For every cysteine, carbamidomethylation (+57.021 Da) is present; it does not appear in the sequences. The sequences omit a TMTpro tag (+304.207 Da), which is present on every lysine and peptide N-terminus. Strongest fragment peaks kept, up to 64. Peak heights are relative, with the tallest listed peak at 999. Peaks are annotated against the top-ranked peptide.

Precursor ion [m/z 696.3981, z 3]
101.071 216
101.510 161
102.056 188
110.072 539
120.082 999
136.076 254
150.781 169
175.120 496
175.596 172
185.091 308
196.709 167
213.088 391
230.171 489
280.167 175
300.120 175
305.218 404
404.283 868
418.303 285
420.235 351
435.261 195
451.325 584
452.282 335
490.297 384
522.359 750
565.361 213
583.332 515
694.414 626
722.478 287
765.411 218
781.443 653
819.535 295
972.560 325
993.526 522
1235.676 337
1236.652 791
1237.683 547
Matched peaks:
- 451.325: y1+
- 522.359: y2+
- 722.478: y4+
- 819.535: y5+
- 452.282: b1+
- 565.361: b2+
- 694.414: b3+
- 781.443: b4+
- 993.526: b6+
- 300.120: int SPD
- 101.071: imm(Q)
- 102.056: imm(E)
- 120.082: imm(F)
- 305.218: cleaved tag
Interpretation: FLESPDFQPSIAK
Certainty: secure, 99%
Modified residues: only the fixed ones | Calculated monoisotopic mass: 2086.1596 Da | Explained intensity: 43% | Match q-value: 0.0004 | From protein: Serine/threonine-protein phosphatase 2A 56 kDa regulatory subunit alpha isoform (Ppp2r5a, Q6PD03) | Taxon: Mus musculus | Order not shown by the fragments: P5-D6, F7-Q8, S10-I11

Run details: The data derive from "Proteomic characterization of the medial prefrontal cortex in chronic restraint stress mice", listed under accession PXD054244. The sample material stems from Mus musculus. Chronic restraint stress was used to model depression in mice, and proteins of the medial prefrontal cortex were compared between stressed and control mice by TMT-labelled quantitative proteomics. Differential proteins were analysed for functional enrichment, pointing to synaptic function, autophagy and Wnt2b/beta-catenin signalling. Experimental condition: material: medial prefrontal cortex. Proteins were digested with trypsin. Measured on Orbitrap Fusion Lumos.